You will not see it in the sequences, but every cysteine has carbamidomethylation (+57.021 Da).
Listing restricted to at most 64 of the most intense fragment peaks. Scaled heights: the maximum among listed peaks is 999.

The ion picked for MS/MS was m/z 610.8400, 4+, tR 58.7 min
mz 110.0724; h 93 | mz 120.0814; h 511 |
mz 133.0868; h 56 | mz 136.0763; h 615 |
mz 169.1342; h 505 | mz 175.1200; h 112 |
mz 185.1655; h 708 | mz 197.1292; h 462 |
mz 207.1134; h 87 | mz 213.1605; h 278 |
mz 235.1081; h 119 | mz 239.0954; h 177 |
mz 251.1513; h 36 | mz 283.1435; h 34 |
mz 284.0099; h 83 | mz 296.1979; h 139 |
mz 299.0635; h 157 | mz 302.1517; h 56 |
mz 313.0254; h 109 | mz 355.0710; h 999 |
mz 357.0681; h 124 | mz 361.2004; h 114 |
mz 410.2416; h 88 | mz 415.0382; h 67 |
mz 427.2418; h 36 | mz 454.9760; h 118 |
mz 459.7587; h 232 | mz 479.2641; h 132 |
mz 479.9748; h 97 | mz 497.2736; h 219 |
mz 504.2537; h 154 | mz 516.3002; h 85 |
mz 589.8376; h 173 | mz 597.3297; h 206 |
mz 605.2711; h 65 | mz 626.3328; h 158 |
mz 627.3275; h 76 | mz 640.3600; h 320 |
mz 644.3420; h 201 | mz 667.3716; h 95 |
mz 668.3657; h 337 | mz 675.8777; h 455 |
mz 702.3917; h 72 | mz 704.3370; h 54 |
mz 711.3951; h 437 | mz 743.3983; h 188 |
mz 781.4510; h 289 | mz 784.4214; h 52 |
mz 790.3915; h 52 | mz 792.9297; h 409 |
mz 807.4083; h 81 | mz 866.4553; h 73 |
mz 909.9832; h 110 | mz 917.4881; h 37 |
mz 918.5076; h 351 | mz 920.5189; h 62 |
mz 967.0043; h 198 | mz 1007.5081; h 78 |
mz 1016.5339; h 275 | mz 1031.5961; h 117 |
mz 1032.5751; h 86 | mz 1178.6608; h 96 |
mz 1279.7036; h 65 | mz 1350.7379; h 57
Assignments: y(1) (175.1200); y(2) (361.2004); y(4) (597.3297); y(5) (668.3657); y(6) (781.4510); y(7) (918.5076); y(7) 2+ (459.7587); y(8) (1031.5961); y(8) 2+ (516.3002); y(9) (1178.6608); y(9) 2+ (589.8376); y(10) (1279.7036); y(10) 2+ (640.3600); y(10) 3+ (427.2418); y(11) (1350.7379); y(11) 2+ (675.8777); y(12) 2+ (711.3951); y(13) 2+ (792.9297); y(14) 2+ (866.4553); y(15) 2+ (909.9832); y(16) 2+ (967.0043); y(17) 2+ (1016.5339); y(19) 3+ (743.3983); b(2) (213.1605); y(11)-NH3 2+ (667.3716); y(12)-H2O 2+ (702.3917); y(13)-NH3 2+ (784.4214); a(2) (185.1655); internal PV-CO (169.1342); internal PV (197.1292); internal SF-CO (207.1134); internal SF (235.1081); internal LH (251.1513); internal PVV (296.1979); internal PVVN (410.2416); internal PVVNS (497.2736); internal PVVNSF (644.3420); immonium H (110.0724); immonium F (120.0814); immonium Y (136.0763)
Interpretation: VIPVVNSFYAATFLHLAHVWR, probability 99%
PTMs: none | Molecular formula: C119H174N30O26 | Explained intensity: 74% | Protein: ELMO domain-containing protein 3 (ELMOD3, Q96FG2) | Position in protein: 280-300 | Observed mass: 2439.331 Da | Stretches of unproven order: V1-I2, P3-V4, H18-V19

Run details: Source species: Homo sapiens. Proteins were digested with trypsin. Fragmentation | HCD.